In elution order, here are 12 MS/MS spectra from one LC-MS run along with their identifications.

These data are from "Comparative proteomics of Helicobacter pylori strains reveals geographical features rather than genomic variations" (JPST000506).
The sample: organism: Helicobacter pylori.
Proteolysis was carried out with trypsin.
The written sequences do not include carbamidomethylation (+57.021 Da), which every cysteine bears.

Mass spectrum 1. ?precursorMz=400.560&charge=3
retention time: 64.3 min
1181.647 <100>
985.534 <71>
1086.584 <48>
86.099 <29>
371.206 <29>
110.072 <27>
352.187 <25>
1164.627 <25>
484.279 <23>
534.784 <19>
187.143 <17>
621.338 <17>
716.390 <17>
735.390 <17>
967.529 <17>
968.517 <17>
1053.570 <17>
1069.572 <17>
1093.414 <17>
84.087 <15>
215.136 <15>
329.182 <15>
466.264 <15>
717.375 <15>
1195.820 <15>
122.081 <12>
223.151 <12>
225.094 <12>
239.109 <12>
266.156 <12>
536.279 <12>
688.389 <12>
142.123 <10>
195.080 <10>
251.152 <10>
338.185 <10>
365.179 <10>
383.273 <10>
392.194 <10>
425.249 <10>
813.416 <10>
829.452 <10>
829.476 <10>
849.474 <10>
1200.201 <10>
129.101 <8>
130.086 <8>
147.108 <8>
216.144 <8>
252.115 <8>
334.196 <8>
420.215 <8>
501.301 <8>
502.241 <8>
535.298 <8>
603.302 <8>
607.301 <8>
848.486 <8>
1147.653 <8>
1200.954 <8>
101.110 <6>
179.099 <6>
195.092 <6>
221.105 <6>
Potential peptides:
1. LTHINHISHK	0.99
Modified residues: none
Intensity explained: 58%
Bonds covered: 8 of 9
Stretches of unproven order: S8-H9
Assigned peaks: 86.099 (imm L/I) | 101.110 (imm K) | 110.072 (imm H) | 129.101 (y1-H2O) | 130.086 (y1-NH3) | 147.108 (y1) | 187.143 (a2) | 215.136 (b2) | 223.151 (int HI-CO) | 225.094 (int SH) | 251.152 (int HI) | 329.182 (y8+++) | 334.196 (b3-H2O) | 338.185 (int HIS) | 352.187 (b3) | 371.206 (y3) | 466.264 (y4-H2O) | 484.279 (y4) | 534.784 (y9-H2O++) | 535.298 (y9-NH3++) | 621.338 (y5) | 688.389 (a6) | 716.390 (b6) | 717.375 (y6-H2O) | 735.390 (y6) | 829.476 (b7) | 848.486 (y7) | 967.529 (y8-H2O) | 968.517 (y8-NH3) | 985.534 (y8) | 1053.570 (b9) | 1069.572 (y9-NH3) | 1086.584 (y9)

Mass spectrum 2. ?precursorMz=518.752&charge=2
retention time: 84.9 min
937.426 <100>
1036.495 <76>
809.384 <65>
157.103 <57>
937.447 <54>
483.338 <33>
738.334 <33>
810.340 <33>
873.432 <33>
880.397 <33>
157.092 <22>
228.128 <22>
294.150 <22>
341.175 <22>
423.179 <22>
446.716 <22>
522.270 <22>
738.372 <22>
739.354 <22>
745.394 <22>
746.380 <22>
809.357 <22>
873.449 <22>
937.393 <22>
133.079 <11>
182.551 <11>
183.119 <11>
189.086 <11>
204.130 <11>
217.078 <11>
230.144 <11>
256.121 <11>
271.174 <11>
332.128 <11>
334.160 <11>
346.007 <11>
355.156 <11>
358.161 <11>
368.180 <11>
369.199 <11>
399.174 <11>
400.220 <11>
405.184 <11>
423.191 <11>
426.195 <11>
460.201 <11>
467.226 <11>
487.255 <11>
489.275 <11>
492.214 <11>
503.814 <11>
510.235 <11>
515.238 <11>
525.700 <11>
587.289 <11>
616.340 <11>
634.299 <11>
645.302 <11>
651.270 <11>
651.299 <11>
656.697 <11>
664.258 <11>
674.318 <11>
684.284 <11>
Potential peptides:
1. VGAASEVEM[Oxidation]K	0.99
Modified residues: oxidation on M9
Intensity explained: 43%
Bonds covered: 8 of 9
Taxon: Helicobacter pylori
Stretches of unproven order: M9-K10
Assigned peaks: 157.092 (b2) | 228.128 (b3) | 294.150 (y2) | 358.161 (int EVE) | 368.180 (b5-H2O) | 405.184 (y7++) | 423.191 (y3) | 460.201 (y9-H2O++) | 487.255 (a6) | 510.235 (parent-NH3++) | 515.238 (b6) | 522.270 (y4) | 634.299 (y5-NH3) | 651.299 (y5) | 738.334 (y6) | 809.384 (y7) | 873.432 (y9-CH4SO) | 880.397 (y8) | 937.426 (y9) | 1036.495 (parent)

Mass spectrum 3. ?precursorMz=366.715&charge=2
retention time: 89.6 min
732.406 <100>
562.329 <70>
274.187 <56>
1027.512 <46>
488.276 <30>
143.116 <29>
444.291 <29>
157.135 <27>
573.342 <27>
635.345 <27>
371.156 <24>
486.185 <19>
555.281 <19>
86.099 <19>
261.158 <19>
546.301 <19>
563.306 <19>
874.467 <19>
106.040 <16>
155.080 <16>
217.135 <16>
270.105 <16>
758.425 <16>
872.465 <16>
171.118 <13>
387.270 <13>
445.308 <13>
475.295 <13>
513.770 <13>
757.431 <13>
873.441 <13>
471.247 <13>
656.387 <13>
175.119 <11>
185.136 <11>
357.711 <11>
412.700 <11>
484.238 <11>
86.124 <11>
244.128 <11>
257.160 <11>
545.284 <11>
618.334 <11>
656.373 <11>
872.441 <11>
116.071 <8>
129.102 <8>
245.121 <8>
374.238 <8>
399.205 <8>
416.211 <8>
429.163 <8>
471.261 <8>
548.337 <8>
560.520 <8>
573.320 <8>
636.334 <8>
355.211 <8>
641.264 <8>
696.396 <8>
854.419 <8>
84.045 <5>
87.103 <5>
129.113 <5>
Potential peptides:
1. GISTLNK	0.99
Modified residues: none
Intensity explained: 20%
Bonds covered: 4 of 6
Stretches of unproven order: G1-I2, N6-K7
Assigned peaks: 86.099 (imm L/I) | 129.102 (y1-H2O) | 143.116 (a2) | 171.118 (b2) | 244.128 (y2-NH3) | 261.158 (y2) | 357.711 (parent-H2O++) | 374.238 (y3) | 475.295 (y4) | 545.284 (y5-NH3) | 562.329 (y5)

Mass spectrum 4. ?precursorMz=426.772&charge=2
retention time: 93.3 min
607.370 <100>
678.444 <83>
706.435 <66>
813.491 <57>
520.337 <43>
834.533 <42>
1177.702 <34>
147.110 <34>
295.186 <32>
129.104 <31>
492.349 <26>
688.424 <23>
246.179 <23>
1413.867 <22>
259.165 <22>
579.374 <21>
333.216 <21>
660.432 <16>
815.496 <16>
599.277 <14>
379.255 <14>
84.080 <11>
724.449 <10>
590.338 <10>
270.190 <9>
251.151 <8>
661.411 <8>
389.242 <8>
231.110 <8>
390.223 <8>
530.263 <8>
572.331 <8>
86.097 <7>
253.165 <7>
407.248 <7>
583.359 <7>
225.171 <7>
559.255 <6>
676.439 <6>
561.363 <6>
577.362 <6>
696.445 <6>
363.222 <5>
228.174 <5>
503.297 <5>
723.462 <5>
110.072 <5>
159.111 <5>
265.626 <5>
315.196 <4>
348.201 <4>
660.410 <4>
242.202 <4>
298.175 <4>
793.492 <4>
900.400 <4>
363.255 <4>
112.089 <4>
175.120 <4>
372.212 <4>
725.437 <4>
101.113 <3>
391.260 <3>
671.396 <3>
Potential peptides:
1. RLHLSVK	0.99
Modified residues: none
Intensity explained: 64%
Bonds covered: 6 of 6
Taxon: Helicobacter pylori
Stretches of unproven order: none
Assigned peaks: 84.080 (imm K-NH3) | 86.097 (imm L/I) | 110.072 (imm H) | 112.089 (imm R-NH3) | 129.104 (y1-H2O) | 147.110 (y1) | 228.174 (y2-H2O) | 242.202 (a2) | 246.179 (y2) | 251.151 (int LH) | 253.165 (b2-NH3) | 270.190 (b2) | 295.186 (b5-H2O++) | 315.196 (y3-H2O) | 333.216 (y3) | 379.255 (a3) | 389.242 (b3-H2O) | 390.223 (b3-NH3) | 407.248 (b3) | 492.349 (a4) | 503.297 (b4-NH3) | 520.337 (b4) | 579.374 (a5) | 583.359 (y5) | 590.338 (b5-NH3) | 607.370 (b5) | 678.444 (y6-H2O) | 688.424 (b6-H2O) | 696.445 (y6) | 706.435 (b6)

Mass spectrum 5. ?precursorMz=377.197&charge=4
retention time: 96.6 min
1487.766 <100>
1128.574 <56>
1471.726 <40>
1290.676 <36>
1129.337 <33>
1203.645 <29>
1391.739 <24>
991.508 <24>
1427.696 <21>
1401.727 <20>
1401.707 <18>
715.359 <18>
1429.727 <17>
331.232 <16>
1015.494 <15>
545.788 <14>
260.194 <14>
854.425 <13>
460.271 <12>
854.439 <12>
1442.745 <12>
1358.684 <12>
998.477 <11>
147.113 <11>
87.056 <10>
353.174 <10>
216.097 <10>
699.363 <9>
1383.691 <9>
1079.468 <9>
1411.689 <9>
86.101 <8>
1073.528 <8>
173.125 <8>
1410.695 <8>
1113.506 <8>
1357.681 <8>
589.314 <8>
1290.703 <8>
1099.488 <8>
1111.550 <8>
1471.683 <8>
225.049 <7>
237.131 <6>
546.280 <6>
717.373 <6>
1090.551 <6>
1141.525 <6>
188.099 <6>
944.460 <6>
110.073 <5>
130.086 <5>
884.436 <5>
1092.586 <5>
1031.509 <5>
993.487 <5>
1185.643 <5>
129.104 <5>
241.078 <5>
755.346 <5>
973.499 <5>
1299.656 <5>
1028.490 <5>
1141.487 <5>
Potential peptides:
1. NTSIVHHQEEALK	0.99
Modified residues: none
Intensity explained: 34%
Bonds covered: 12 of 12
Taxon: Helicobacter pylori
Stretches of unproven order: none
Assigned peaks: 87.056 (a1) | 110.073 (imm H) | 129.104 (y1-H2O) | 130.086 (y1-NH3) | 147.113 (y1) | 188.099 (a2) | 216.097 (b2) | 260.194 (y2) | 331.232 (y3) | 460.271 (y4) | 545.788 (y9++) | 589.314 (y5) | 699.363 (y6-H2O) | 717.373 (y6) | 854.439 (y7) | 973.499 (y8-H2O) | 991.508 (y8) | 1028.490 (b9-H2O) | 1073.528 (y9-NH3) | 1090.551 (y9) | 1185.643 (y10-H2O) | 1203.645 (y10) | 1290.676 (y11) | 1391.739 (y12)

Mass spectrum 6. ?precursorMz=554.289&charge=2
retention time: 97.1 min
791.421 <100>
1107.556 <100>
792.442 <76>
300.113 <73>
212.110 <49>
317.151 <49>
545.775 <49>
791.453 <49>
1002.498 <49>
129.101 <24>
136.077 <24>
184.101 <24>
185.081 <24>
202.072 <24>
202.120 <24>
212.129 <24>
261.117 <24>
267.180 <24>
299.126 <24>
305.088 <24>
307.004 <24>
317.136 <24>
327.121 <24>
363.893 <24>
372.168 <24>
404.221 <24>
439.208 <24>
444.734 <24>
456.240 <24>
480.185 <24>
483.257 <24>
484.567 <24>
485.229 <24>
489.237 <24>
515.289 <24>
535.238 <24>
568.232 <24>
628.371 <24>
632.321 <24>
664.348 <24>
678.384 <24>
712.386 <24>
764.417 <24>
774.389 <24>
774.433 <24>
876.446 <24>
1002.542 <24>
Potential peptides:
1. KKEELYPNS	0.99
Modified residues: none
Intensity explained: 31%
Bonds covered: 5 of 8
Stretches of unproven order: K1-E4
Assigned peaks: 136.077 (imm Y) | 299.126 (y3-H2O) | 300.113 (y3-NH3) | 317.151 (y3) | 444.734 (b7++) | 515.289 (b4) | 535.238 (int EELY) | 545.775 (parent-NH3++) | 628.371 (b5) | 774.389 (b6-NH3) | 791.421 (b6) | 1002.542 (b8)

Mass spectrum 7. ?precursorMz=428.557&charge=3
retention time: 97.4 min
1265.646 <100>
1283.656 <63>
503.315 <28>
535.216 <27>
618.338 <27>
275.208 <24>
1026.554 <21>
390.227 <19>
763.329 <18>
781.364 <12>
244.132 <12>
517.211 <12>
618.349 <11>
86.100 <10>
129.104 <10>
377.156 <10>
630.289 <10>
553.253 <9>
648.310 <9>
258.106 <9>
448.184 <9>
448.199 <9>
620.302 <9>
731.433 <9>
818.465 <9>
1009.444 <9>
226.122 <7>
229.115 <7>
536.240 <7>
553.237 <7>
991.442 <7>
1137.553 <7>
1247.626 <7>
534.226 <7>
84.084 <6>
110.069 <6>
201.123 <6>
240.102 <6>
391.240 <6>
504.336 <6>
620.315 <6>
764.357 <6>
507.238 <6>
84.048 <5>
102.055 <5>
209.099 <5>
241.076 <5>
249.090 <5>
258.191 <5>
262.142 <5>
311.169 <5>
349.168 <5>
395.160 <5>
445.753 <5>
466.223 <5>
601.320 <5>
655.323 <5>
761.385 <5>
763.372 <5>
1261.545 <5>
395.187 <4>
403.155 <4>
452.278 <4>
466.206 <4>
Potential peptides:
1. EQHASLDLDKK	0.99
Modified residues: none
Intensity explained: 54%
Bonds covered: 9 of 10
Taxon: Helicobacter pylori
Stretches of unproven order: E1-Q2
Assigned peaks: 102.055 (a1) | 110.069 (imm H) | 129.104 (y1-H2O) | 201.123 (int SL) | 229.115 (int LD) | 240.102 (b2-H2O) | 241.076 (b2-NH3) | 244.132 (int DK) | 258.106 (b2) | 275.208 (y2) | 377.156 (b3-H2O) | 390.227 (y3) | 395.160 (b3) | 448.199 (b4-H2O) | 466.206 (b4) | 503.315 (y4) | 535.216 (b5-H2O) | 553.237 (b5) | 601.320 (y5-NH3) | 618.349 (y5) | 648.310 (b6-H2O) | 731.433 (y6) | 763.329 (b7-H2O) | 781.364 (b7) | 818.465 (y7) | 991.442 (b9-H2O) | 1009.444 (b9) | 1026.554 (y9) | 1137.553 (b10) | 1283.656 (parent)

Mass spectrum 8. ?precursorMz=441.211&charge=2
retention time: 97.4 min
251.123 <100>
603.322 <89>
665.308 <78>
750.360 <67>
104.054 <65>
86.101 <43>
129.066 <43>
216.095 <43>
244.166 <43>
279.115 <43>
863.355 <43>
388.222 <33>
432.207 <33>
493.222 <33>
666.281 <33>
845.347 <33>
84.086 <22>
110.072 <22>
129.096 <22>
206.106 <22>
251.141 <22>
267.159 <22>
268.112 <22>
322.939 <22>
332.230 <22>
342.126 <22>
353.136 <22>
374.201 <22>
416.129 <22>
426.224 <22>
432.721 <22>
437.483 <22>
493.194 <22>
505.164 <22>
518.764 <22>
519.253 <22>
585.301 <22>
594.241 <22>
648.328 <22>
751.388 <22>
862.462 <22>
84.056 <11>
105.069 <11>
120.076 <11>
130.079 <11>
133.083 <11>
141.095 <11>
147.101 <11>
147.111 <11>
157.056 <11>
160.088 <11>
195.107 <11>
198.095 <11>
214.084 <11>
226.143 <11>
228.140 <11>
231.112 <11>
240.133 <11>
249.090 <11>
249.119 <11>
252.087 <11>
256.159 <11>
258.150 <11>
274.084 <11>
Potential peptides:
1. MFSQGSPK	0.99
Modified residues: none
Intensity explained: 31%
Bonds covered: 5 of 7
Stretches of unproven order: S3-Q4, G5-S6
Assigned peaks: 104.054 (imm M) | 147.111 (y1) | 244.166 (y2) | 251.123 (a2) | 279.115 (b2) | 388.222 (y4) | 432.207 (parent-H2O++) | 585.301 (y6-H2O) | 603.322 (y6) | 750.360 (y7)

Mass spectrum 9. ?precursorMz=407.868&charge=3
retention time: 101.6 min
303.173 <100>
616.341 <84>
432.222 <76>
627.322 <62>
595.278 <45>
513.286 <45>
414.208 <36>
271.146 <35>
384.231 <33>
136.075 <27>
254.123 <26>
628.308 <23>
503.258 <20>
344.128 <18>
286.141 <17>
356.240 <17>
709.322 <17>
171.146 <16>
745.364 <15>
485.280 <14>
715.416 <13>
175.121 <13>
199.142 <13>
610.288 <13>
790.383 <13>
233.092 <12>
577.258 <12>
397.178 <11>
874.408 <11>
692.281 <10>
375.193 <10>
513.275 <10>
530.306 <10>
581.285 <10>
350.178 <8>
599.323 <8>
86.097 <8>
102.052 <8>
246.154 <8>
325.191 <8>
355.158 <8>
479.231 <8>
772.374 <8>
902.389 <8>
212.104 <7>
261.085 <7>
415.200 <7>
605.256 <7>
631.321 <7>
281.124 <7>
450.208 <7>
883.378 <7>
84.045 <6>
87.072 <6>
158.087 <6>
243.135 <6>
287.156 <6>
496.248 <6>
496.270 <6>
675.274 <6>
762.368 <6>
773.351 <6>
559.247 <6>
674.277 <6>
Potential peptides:
1. NRIENYEQR	0.99
Modified residues: none
Intensity explained: 60%
Bonds covered: 7 of 8
Taxon: Helicobacter pylori
Stretches of unproven order: N1-R2
Assigned peaks: 84.045 (imm E-H2O) | 86.097 (imm L/I) | 102.052 (imm E) | 136.075 (b2++) | 158.087 (y1-NH3) | 175.121 (y1) | 243.135 (int IE) | 254.123 (b2-NH3) | 271.146 (b2) | 286.141 (y2-NH3) | 303.173 (y2) | 355.158 (y5++) | 356.240 (a3) | 384.231 (b3) | 414.208 (y3-H2O) | 415.200 (y3-NH3) | 432.222 (y3) | 485.280 (a4) | 496.248 (b4-NH3) | 513.275 (b4) | 577.258 (y4-H2O) | 595.278 (y4) | 599.323 (a5) | 610.288 (b5-NH3) | 627.322 (b5) | 692.281 (y5-NH3) | 709.322 (y5) | 772.374 (b6-H2O) | 773.351 (b6-NH3) | 790.383 (b6) | 902.389 (b7-NH3)

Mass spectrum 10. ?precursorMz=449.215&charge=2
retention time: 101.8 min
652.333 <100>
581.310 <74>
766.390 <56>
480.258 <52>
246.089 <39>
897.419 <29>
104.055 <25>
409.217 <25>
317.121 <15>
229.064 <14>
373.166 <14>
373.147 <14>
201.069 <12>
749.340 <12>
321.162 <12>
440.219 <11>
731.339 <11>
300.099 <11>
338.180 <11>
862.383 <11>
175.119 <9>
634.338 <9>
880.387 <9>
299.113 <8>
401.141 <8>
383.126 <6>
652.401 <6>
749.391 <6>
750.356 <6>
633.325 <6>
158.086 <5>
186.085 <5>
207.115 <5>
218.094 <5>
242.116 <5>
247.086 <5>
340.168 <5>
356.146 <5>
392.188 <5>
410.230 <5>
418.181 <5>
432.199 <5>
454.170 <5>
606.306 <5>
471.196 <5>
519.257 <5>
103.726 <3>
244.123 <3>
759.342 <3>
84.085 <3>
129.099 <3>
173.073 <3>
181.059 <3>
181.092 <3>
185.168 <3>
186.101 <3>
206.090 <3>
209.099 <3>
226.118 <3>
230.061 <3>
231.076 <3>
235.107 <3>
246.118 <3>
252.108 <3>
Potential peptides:
1. MNATAAYR	0.99
Modified residues: none
Intensity explained: 75%
Bonds covered: 7 of 7
Stretches of unproven order: none
Assigned peaks: 104.055 (imm M) | 158.086 (y1-NH3) | 175.119 (y1) | 186.085 (int NA) | 207.115 (int AY-CO) | 218.094 (a2) | 229.064 (b2-NH3) | 235.107 (int AY) | 246.089 (b2) | 299.113 (b3-H2O) | 300.099 (b3-NH3) | 317.121 (b3) | 321.162 (y2-NH3) | 338.180 (y2) | 392.188 (y3-NH3) | 401.141 (b4-NH3) | 409.217 (y3) | 418.181 (b4) | 440.219 (parent-H2O++) | 471.196 (b5-H2O) | 480.258 (y4) | 581.310 (y5) | 634.338 (y6-H2O) | 652.333 (y6) | 749.340 (y7-NH3) | 750.356 (y7-NH3 13C) | 766.390 (y7) | 897.419 (parent)

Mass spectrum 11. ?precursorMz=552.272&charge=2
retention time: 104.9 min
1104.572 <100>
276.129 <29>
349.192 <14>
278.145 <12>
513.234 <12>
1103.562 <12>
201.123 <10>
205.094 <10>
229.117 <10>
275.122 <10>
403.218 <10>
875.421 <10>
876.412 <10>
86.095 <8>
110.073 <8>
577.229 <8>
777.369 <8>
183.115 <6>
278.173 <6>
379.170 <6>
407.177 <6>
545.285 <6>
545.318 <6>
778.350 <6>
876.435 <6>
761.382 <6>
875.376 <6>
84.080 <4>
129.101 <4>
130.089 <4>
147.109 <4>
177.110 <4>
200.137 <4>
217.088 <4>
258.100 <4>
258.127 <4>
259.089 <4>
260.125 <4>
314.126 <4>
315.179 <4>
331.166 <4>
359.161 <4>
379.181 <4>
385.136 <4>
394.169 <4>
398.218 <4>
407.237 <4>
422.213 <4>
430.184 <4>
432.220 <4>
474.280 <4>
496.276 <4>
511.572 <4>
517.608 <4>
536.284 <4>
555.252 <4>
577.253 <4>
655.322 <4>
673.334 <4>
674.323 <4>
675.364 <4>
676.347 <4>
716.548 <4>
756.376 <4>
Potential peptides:
1. VENSEAALDR	0.90
Modified residues: none
Intensity explained: 18%
Bonds covered: 6 of 9
Stretches of unproven order: V1-E2, L8-R10
Assigned peaks: 86.095 (imm L/I) | 201.123 (a2) | 229.117 (b2) | 403.218 (y3) | 430.184 (b4) | 474.280 (y4) | 545.318 (y5) | 674.323 (y6) | 761.382 (y7) | 875.421 (y8) | 876.412 (y8 13C) | 876.435 (y8 13C)

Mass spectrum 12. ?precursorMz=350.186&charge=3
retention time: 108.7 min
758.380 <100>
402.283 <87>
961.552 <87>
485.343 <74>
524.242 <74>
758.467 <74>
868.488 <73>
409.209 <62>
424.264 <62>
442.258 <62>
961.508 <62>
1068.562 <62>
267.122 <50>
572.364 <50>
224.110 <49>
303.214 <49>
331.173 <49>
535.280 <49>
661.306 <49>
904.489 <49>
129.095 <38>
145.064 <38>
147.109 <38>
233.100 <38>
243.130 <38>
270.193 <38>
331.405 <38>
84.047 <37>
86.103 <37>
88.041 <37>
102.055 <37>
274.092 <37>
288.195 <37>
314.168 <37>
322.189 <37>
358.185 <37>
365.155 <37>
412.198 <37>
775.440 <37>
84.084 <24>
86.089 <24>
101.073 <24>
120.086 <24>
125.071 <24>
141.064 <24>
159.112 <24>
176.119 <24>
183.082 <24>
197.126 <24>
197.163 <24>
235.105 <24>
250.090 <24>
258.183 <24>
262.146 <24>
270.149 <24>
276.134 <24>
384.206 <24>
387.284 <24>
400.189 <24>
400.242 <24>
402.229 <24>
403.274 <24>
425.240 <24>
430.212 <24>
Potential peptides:
1. SGEMEIVRK	0.90
Modified residues: none
Intensity explained: 16%
Bonds covered: 7 of 8
Stretches of unproven order: M4-E5
Assigned peaks: 102.055 (imm E) | 145.064 (b2) | 147.109 (y1) | 258.183 (y4++) | 303.214 (y2) | 402.283 (y3) | 775.440 (y6) | 904.489 (y7) | 961.508 (y8)